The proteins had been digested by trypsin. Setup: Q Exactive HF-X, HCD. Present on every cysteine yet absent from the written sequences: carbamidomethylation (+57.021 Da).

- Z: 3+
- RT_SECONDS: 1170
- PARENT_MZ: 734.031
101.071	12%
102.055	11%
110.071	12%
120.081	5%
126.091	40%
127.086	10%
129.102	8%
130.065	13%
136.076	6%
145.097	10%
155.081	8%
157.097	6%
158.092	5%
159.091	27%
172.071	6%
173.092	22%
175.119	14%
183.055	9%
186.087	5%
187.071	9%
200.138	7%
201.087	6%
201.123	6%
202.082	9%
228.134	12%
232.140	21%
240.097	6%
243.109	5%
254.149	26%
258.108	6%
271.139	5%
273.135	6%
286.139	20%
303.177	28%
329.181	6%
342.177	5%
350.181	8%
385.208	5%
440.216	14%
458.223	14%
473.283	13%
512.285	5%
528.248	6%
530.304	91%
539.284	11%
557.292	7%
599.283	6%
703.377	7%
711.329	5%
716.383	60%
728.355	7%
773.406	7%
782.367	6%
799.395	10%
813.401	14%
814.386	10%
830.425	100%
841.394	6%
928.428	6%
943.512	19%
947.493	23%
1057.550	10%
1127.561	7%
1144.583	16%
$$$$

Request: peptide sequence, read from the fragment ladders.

Charge 3+ and m/z 734.031 put the neutral mass of the precursor at 2199.071 Da.

y ladder, starting at 19.018 for water plus a proton, read from the C-terminus:
y1 175.119: +156.101 = R
y2 232.140: +57.021 = G
y3 303.177: +71.037 = A
y ion 473.283: +170.106 = a gap that could be A + V, or G + L/I
y ion 530.304: +57.021 = G
y ion 716.383: +186.079 = W
y ion 830.425: +114.042 = N
y ion 943.512: +113.087 = L/I
y ion 1057.550: +114.038 = N
y ion 1144.583: +87.033 = S
From: last y ion; to: whole peptide (MH+); difference: 1055.50 = a stretch that the mass alone does not identify

b ladder, read from the N-terminal end, beginning with a proton (1.007):
b2 173.092: +172.085 = a gap that could be A + T
b ion 329.181: +156.089 = a gap that could be R, or G + V
b ion 458.223: +129.042 = E
b ion 557.292: +99.069 = V
b ion 728.355: +171.063 = a gap that could be G + N
b ion 799.395: +71.040 = A
b ion 928.428: +129.033 = E

Between the cleavages of b 928.428 and y 1144.583, by the precursor mass: 128.07 = Q

These steps get as far as [172.085][156.089]EV[171.063]AEQSNLNWG[170.106]AGR, leaving the gaps open. L stands for leucine or isoleucine, which have the same mass.

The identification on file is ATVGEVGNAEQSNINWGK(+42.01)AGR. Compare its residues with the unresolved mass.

172.085 Da is AT, whose residues add up to 172.085.
156.089 Da is VG, whose residues add up to 156.090.
171.063 Da is GN, whose residues add up to 171.064.
170.106 Da is K(+42.01), whose residues add up to 170.106.
Calculated mass 2199.067 Da; observed 2199.071 Da.

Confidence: confident, 99%
Annotated peaks: 101.071 [Q immonium] | 102.055 [E immonium] | 126.091 [K(ac)-17 immonium] | 129.102 [int VG-28] | 145.097 [a2] | 155.081 [b2-18] | 157.097 [int VG] | 158.092 [y1-17] | 159.091 [W immonium] | 172.071 [int GN] | 173.092 [b2] | 175.119 [y1] | 186.087 [int NA] | 187.071 [int GE] | 200.138 [int NI-28] | 201.087 [int AE] | 201.123 [int TV] | 202.082 [int SN] | 228.134 [int NI] | 232.140 [y2] | 240.097 [int EQ-18] | 243.109 [int GNA] | 254.149 [b3-18] | 258.108 [int EQ] | 271.139 [int VGN] | 286.139 [int VGE] | 303.177 [y3] | 329.181 [b4] | 342.177 [int NIN] | 350.181 [y6-17^2+] | 385.208 [int VGEV] | 440.216 [b5-18] | 458.223 [b5] | 473.283 [y4] | 530.304 [y5] | 539.284 [b6-18] | 557.292 [b6] | 711.329 [b8-17] | 716.383 [y6] | 728.355 [b8] | 782.367 [b9-17] | 799.395 [b9] | 813.401 [y7-17] | 830.425 [y7] | 928.428 [b10] | 943.512 [y8] | 1057.550 [y9] | 1127.561 [y10-17] | 1144.583 [y10]